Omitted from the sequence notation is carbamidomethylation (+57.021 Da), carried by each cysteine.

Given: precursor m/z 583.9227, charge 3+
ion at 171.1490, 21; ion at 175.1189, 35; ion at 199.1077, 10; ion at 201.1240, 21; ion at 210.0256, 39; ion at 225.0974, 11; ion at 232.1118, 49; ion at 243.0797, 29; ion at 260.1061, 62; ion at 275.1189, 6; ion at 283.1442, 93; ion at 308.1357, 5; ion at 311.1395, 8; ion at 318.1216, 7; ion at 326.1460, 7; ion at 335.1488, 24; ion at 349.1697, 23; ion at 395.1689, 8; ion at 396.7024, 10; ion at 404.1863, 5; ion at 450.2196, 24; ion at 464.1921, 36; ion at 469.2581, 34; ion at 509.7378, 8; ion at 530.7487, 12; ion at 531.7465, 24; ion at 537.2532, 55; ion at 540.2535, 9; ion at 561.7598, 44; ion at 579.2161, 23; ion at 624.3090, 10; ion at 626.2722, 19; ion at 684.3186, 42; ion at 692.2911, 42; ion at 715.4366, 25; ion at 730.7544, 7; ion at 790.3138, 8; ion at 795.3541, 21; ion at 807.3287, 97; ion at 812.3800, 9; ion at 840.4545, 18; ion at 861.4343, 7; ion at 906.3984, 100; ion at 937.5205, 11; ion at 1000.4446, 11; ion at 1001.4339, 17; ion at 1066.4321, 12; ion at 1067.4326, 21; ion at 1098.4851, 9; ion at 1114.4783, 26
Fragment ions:
ion	m/z
y3+	349.1697
y4+	450.2196
y5+	537.2532
y6+	684.3186
y7+	812.3800
y9+	1000.4446
y10+	1114.4783
y11++	626.2722
b2+	311.1395
b7+	807.3287
b9+	1066.4321
y7-NH3+	795.3541
b7-NH3+	790.3138
b7-H2O++	395.1689
b12-H2O++	692.2911
a2+	283.1442
internal TSH-H2O	308.1357
internal TSH	326.1460
internal GMQF	464.1921
Best match: FYTSHNGMQFSTSDK - 0.99
PTMs: none | Calculated mass: 1748.7464 Da | Share of listed intensity explained: 44% | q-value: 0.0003 | Neutral mass: 1748.746 Da | Order not shown by the fragments: F1-Y2, T3-S4, S13-K15

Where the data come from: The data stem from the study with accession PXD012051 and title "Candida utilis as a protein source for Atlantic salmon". Material from Salmo salar was analysed. Sample conditions: material: blood plasma. Digested with trypsin. The mass spectrometer was Q Exactive.